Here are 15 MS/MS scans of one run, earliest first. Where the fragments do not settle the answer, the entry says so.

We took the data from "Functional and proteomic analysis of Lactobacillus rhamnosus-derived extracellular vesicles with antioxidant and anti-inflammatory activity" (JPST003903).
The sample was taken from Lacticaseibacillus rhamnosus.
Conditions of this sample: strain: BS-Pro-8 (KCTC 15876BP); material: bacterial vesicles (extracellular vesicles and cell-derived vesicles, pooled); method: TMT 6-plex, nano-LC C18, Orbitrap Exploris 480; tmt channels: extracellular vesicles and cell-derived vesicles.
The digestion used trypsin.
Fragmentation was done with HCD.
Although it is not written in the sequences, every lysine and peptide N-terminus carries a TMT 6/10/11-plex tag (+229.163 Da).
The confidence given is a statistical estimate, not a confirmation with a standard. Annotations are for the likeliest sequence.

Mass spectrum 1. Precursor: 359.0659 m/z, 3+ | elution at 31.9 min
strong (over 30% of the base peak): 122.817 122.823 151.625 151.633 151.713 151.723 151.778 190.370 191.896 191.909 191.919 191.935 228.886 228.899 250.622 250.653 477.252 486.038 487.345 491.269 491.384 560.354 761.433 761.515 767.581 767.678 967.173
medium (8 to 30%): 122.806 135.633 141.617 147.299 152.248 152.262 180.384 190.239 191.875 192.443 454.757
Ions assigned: none
Likeliest peptide: none found

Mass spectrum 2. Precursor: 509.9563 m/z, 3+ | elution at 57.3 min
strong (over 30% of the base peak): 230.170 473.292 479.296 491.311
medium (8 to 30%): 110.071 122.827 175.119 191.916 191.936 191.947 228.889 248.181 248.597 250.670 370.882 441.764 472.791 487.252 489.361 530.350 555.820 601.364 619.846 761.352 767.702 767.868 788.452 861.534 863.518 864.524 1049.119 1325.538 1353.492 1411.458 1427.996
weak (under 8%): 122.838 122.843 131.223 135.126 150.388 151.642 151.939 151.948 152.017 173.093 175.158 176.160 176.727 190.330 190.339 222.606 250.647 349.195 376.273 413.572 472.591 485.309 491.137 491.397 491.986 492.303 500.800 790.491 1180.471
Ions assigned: none
Likeliest peptide: no reliable match

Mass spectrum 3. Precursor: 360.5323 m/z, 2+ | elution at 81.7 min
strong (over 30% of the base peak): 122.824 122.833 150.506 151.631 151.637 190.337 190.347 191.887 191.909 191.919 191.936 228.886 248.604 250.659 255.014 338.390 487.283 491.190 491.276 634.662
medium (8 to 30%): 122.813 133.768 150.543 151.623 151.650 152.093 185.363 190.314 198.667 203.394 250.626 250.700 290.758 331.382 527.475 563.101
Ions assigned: none
Likeliest peptide: unassigned

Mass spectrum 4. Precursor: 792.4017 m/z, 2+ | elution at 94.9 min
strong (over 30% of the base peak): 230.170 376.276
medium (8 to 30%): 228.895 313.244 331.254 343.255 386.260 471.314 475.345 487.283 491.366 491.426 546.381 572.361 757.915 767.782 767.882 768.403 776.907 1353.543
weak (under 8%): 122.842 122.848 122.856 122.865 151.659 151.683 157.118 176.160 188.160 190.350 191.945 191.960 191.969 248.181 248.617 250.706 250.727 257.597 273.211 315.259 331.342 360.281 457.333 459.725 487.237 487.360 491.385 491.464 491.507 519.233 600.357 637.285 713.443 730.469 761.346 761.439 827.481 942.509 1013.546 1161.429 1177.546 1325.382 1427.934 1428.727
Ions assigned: none
Likeliest peptide: unassigned

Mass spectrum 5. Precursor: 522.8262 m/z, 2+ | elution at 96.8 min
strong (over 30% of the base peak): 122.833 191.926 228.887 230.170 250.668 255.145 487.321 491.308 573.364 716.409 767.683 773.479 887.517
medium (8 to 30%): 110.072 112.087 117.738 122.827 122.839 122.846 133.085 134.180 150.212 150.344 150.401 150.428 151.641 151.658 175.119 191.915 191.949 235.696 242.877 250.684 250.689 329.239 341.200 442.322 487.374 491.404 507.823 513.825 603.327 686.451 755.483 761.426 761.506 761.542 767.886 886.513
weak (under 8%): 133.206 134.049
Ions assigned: 175.119: y1 +R, 603.327: y5, 716.409: y6 +L, 329.239: b1 +V, 442.322: b2 +L, 573.364: b3 +M, 686.451: b4 +L, 773.479: b5 +S, 255.145: y2-17, 513.825: precursor-18^2, 112.087: imm(R-17), 230.170: whole tag
Likeliest peptide: VLMLSPR
Confidence: 0.80

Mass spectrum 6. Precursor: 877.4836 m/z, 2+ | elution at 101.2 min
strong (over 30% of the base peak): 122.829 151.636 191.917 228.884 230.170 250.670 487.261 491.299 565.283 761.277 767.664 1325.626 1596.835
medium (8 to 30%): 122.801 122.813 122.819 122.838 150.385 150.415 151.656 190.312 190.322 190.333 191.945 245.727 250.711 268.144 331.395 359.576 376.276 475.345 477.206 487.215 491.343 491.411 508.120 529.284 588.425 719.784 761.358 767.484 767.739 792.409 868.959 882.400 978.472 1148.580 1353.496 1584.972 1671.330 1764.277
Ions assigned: 376.276: y1 +K, 475.345: y2 +V, 565.283: b3 +GYD, 792.409: b5 +VQ, 978.472: b7 +AD, 1148.580: b9 +AV, 230.170: whole tag
Likeliest peptide: GYDVQADAVMVK
Confidence: 0.85
Calculated monoisotopic mass: 1752.9486 Da
Protein match: PTS fructose transporter subunit IIB (BWR10_03005, A0A0E3CRT4)

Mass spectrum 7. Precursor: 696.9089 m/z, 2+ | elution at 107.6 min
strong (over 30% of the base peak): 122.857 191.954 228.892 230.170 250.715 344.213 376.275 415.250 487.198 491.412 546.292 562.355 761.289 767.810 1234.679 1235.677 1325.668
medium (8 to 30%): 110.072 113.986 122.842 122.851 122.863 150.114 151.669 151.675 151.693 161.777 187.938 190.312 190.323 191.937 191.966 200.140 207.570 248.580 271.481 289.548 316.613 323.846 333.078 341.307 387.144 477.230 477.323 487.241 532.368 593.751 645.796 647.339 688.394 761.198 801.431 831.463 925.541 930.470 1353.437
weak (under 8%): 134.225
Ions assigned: 376.275: y1 +K, 562.355: y2 +W, 344.213: b1 +N, 415.250: b2 +A, 546.292: b3 +M, 647.339: b4 +T, 831.463: b6 +AI, 688.394: precursor-17^2, 230.170: whole tag
Likeliest peptide: NAMTAIWK
Confidence: 0.80

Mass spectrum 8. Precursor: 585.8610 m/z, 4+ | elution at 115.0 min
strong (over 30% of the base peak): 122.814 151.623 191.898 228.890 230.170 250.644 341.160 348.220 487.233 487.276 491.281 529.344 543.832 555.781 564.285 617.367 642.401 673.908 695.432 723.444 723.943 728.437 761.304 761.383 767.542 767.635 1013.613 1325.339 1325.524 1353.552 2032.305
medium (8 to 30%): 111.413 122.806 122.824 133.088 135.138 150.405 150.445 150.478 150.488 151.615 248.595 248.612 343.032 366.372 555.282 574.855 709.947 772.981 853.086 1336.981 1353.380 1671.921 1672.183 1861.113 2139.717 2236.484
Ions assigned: 695.432: y6, 348.220: y6^2, 543.832: b6^2, 617.367: b7^2 +F, 673.908: b8^2 +L, 723.444: b9^2 +V, 772.981: b10^2 +V, 230.170: whole tag, 723.943: b9^2 isotope
Likeliest peptide: SVTKPDFLVVTPGIRPR
Confidence: 0.90
Calculated monoisotopic mass: 2339.4095 Da
Protein match: Orotidine 5'-phosphate decarboxylase (pyrF, A0AB74ICQ3)

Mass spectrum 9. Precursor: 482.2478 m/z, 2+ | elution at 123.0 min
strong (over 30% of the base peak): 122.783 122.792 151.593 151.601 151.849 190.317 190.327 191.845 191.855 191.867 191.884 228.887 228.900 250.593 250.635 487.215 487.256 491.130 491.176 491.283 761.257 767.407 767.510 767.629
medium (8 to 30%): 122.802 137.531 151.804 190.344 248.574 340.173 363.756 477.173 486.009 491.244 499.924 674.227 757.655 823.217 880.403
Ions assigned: none
Likeliest peptide: no peptide assigned

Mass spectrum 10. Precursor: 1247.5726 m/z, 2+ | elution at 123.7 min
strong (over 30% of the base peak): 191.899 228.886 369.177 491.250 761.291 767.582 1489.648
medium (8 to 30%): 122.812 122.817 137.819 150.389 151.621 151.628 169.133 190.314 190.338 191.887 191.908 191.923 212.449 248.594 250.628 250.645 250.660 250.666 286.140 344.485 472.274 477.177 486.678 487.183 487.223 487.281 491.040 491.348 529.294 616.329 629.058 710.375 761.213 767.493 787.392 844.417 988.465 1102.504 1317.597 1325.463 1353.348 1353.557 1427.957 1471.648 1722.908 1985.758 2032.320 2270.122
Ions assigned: 472.274: b3 +QGG, 529.294: b4 +G, 616.329: b5 +S, 787.392: b7 +GN, 844.417: b8 +G, 988.465: b10 +GS, 1102.504: b11 +N, 1317.597: b14 +SGA, 1489.648: b16 +GD, 1471.648: b16-18, 286.140: internal GDI, 369.177: internal GDPV
Likeliest peptide: QGGGSGNGGSNSGAGDPVGDIIDNY
Confidence: 0.90
Calculated monoisotopic mass: 2493.1207 Da
Protein match: PTS mannose/fructose/sorbose transporter subunit IIC (BWR10_13900, A0A0D6U9N8)

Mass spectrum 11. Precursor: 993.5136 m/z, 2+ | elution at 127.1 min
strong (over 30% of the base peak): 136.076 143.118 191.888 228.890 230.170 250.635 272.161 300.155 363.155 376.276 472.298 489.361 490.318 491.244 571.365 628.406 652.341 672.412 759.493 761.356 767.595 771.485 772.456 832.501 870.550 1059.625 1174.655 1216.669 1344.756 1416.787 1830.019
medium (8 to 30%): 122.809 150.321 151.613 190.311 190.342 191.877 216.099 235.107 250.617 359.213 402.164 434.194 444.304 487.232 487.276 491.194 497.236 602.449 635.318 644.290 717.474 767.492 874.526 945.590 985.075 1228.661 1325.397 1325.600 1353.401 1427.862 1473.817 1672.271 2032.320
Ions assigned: none
Likeliest peptide: unidentified

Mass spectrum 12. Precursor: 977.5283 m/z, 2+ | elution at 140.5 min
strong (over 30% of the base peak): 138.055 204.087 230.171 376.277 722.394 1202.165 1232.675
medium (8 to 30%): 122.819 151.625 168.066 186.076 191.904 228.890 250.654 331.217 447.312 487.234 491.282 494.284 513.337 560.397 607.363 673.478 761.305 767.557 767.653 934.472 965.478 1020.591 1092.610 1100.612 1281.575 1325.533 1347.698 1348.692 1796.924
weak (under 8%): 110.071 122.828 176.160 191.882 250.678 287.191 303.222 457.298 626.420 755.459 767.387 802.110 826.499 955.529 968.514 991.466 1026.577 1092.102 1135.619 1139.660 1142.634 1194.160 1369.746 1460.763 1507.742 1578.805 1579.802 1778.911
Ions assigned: 331.217: y2 +RR, 494.284: y3 +Y, 607.363: y4 +I, 457.298: b2 +NI, 1347.698: b10, 1460.763: b11 +I, 968.514: precursor-18^2, 110.071: imm(H), 230.171: whole tag, 1348.692: b10 isotope
Likeliest peptide: NIYVTADHGFIYRR
Confidence: 0.25

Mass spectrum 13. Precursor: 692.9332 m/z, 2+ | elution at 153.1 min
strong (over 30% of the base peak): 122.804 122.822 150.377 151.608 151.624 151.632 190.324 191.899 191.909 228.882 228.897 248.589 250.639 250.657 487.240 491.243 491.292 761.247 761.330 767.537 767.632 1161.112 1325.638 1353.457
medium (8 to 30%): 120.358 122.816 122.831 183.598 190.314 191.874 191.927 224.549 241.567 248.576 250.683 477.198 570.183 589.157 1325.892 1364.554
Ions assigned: none
Likeliest peptide: not identified

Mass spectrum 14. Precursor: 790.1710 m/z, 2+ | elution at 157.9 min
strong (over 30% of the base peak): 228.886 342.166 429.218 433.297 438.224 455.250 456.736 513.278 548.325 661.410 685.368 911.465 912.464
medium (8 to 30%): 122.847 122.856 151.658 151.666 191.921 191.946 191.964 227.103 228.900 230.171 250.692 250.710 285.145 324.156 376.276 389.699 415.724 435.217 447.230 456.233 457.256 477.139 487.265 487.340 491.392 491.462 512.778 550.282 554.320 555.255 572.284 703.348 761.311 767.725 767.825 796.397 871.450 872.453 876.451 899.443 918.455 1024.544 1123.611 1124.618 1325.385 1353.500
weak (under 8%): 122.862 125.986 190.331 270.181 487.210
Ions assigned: none
Likeliest peptide: no reliable match

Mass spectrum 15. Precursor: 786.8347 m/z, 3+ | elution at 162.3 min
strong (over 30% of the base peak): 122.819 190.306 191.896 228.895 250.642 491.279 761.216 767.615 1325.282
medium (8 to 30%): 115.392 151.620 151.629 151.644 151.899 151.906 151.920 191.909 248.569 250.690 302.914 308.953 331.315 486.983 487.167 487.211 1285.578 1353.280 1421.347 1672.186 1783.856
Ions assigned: none
Likeliest peptide: not identified